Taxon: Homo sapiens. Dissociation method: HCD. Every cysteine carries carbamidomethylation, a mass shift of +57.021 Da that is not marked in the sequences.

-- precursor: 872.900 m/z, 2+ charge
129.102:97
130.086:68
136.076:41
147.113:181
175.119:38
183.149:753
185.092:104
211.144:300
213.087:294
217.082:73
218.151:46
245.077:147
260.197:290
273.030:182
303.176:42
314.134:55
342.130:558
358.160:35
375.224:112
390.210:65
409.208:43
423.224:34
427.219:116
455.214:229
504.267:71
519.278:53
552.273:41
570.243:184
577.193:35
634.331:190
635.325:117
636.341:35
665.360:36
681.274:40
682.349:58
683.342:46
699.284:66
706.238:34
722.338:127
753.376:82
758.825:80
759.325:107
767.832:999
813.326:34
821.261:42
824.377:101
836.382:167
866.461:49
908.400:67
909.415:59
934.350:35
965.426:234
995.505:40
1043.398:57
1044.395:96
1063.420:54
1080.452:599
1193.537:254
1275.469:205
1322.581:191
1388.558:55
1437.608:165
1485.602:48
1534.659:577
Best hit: PLPDEIDENSMEDIK (high, 99%)
Modified residues: none; Elemental formula: C73H117N17O30S; Theoretical neutral mass: 1743.7873 Da; Taxon: Homo sapiens; Precursor neutral mass: 1743.785 Da; Order not shown by the fragments: S10-M11
Peak identities:
ion	m/z
y13²⁺	767.832
a2	183.149
y9	1080.452
y13	1534.659
PDE internal	342.130
b2	211.144
PD internal	213.087
y2	260.197
y10	1193.537
y8	965.426
LPDE internal	455.214
y11	1322.581
PDEID internal	570.243
y1	147.113
y7	836.382
y12	1437.608
DE internal	245.077
y6	722.338
y3	375.224
y13-NH3²⁺	759.325
PD-CO internal	185.092
y14²⁺	824.377
y1-H2O	129.102
y13-H2O²⁺	758.825
DE-CO internal	217.082
y4	504.267
y1-NH3	130.086
PDEIDE internal	699.284
b8	909.415
y9-NH3	1063.420
b13	1485.602
DEI internal	358.160
b4	423.224